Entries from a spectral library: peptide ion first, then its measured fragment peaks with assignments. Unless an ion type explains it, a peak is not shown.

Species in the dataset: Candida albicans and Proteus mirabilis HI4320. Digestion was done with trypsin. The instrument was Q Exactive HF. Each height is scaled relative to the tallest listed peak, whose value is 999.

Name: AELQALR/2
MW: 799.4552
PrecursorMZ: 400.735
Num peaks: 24
157.133 154 internal-AL-CO
158.092 273 y1-NH3
173.092 854 a2
175.119 999 y1
185.127 126 internal-AL
200.101 49 internal-QA
201.087 567 b2
215.138 121 internal-EL-CO
225.122 75 internal-EL-H2O
242.149 230 internal-LQ
243.134 85 internal-EL
271.176 190 y2-NH3
288.202 153 y2
296.160 69 b3-H2O
313.185 160 internal-LQA
314.172 59 b3
342.212 103 y3-NH3
359.239 544 y3
469.288 123 y4-H2O
470.272 278 y4-NH3
487.298 679 y4
583.357 59 y5-NH3
600.381 768 y5
729.421 100 y6
Reliability: very high, 99%